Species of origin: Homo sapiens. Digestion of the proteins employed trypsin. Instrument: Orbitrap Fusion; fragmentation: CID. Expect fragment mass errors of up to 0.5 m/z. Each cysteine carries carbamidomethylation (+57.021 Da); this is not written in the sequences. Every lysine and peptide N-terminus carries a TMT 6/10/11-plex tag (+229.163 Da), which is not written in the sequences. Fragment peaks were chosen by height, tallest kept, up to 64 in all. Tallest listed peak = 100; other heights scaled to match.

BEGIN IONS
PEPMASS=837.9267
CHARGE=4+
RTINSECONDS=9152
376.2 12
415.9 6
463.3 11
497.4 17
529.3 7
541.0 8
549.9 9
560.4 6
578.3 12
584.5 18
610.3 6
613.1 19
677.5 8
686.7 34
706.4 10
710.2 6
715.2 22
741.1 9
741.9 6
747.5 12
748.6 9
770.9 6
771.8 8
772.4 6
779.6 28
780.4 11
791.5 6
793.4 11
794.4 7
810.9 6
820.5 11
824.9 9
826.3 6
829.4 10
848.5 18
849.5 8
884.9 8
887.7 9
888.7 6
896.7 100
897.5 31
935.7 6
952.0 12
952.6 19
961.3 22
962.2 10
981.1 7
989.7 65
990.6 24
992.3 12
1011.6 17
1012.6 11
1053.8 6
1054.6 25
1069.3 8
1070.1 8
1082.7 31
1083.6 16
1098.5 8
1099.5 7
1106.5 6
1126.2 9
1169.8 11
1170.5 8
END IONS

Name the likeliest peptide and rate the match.
1. ISVFATYSSGEGEPLTGDATTELSQDSK, probability 99%

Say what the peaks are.
376.2	y1
463.3	y2
578.3	y3
706.4	y4
793.4	y5
741.1	y12²⁺
791.5	y13²⁺
896.7	y15²⁺
961.3	y16²⁺
989.7	y17²⁺
1082.7	y19²⁺
1126.2	y20²⁺
1169.8	y21²⁺
529.3	b3
747.5	b5
848.5	b6
1011.6	b7
560.4	y3-H2O
952.0	y16-H2O²⁺
820.5	a6
794.4	y5 isotope
849.5	b6 isotope
1012.6	b7 isotope

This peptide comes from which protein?
Collagen alpha-1(XII) chain (COL12A1, Q99715), residues 973 to 1000.